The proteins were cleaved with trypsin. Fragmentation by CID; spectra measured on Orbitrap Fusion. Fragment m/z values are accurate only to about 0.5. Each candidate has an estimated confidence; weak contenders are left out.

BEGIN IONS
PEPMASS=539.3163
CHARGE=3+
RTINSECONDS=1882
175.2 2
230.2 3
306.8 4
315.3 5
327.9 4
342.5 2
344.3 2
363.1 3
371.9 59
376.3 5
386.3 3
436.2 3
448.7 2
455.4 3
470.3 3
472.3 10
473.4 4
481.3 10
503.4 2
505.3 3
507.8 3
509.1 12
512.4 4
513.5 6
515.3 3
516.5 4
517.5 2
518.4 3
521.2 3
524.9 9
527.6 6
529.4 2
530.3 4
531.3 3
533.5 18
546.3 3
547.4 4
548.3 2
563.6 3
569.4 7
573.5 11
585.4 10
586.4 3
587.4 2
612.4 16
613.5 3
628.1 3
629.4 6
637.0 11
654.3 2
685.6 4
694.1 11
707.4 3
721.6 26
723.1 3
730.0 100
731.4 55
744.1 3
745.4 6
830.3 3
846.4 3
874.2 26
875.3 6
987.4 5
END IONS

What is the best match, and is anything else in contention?
[TMT6plex]-NQLC[Carbamidomethyl]EIPK[TMT6plex]R (secure)

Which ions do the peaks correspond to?
| m/z | ion |
|---|---|
| 175.2 | y1 |
| 344.3 | b1 |
| 371.9 | y4++ |
| 436.2 | y5++ |
| 472.3 | b2 |
| 473.4 | b2 13C |
| 516.5 | y6++ |
| 533.5 | precursor-H2O+++ |
| 585.4 | b3 |
| 586.4 | b3 13C |
| 612.4 | y3-NH3 |
| 613.5 | y3-NH3 13C |
| 629.4 | y3 |
| 637.0 | y8++ |
| 721.6 | b8++ |
| 745.4 | b4 |
| 874.2 | b5 |
| 875.3 | b5 13C |
| 987.4 | b6 |